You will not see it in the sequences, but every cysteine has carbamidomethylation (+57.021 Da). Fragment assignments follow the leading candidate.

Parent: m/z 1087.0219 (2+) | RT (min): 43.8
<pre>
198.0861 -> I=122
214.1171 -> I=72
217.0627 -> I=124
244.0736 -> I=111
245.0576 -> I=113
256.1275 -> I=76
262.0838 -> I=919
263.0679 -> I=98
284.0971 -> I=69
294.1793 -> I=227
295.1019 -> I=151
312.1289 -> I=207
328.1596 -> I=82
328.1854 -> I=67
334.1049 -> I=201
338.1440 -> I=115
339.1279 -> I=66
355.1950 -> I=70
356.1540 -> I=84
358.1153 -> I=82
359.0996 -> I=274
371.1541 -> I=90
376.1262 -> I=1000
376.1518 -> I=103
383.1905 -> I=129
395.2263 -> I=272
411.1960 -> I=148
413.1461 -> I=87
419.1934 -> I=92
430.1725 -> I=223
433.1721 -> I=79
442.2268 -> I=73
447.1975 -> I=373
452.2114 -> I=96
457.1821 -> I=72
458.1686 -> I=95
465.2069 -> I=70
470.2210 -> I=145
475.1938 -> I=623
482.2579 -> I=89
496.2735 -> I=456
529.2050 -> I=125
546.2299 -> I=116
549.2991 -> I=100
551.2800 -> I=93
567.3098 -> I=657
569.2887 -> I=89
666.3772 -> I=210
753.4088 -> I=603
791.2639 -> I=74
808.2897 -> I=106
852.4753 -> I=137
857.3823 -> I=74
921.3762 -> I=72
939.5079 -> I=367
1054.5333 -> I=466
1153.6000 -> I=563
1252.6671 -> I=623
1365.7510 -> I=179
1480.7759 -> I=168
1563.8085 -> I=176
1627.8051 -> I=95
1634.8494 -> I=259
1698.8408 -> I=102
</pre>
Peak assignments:
mz,ion
294.1793,y2 +FK
395.2263,y3 +T
496.2735,y4 +T
567.3098,y5 +A
666.3772,y6 +V
753.4088,y7 +S
852.4753,y8 +V
939.5079,y9 +S
1054.5333,y10 +D
1153.6000,y11 +V
1252.6671,y12 +V
1365.7510,y13 +I
1480.7759,y14 +D
1627.8051,y15 +M[+15.9949]
1698.8408,y16 +A
262.0838,b2 +M[+15.9949]N
376.1262,b3 +N
475.1938,b4 +V
546.2299,b5 +A
808.2897,b7 +M[+15.9949]D
921.3762,b8 +I
549.2991,y5-H2O
1563.8085,y15-CH4SO
1634.8494,y16-CH4SO
198.0861,b2-CH4SO
244.0736,b2-H2O
245.0576,b2-NH3
312.1289,b3-CH4SO
358.1153,b3-H2O
359.0996,b3-NH3
411.1960,b4-CH4SO
457.1821,b4-H2O
458.1686,b4-NH3
529.2050,b5-NH3
791.2639,b7-NH3
447.1975,a4
214.1171,internal NV
263.0679,internal M[+15.9949]D
328.1596,internal NNV
328.1854,internal DIV
334.1049,internal AM[+15.9949]D
376.1518,internal M[+15.9949]DI
433.1721,internal VAM[+15.9949]D
Candidates, best first:
- M[+15.9949]NNVAM[+15.9949]DIVVDSVSVATTFK - 99%
Chemical formula: C92H153N23O33S2; Calculated monoisotopic mass: 2172.0443 Da; Precursor error: -6.9 ppm; Explained intensity: 84%; Cleavages seen: 17 of 19; Source protein: FeS assembly protein SufB (Fjoh_1184, A5FKQ8); Residues: 124-143; Residues whose order the peaks leave open: M1-N2, F19-K20

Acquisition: This sample is of Flavobacterium johnsoniae UW101 origin. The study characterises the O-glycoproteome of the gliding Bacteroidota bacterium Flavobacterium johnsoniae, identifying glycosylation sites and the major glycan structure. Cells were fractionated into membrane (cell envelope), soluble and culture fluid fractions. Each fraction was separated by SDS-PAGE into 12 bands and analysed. The sample: strain: UW101; material: soluble fraction; extract: SDS-PAGE gel bands, trypsin digest. Cleaved with trypsin. Acquisition instrument: Orbitrap Fusion Lumos.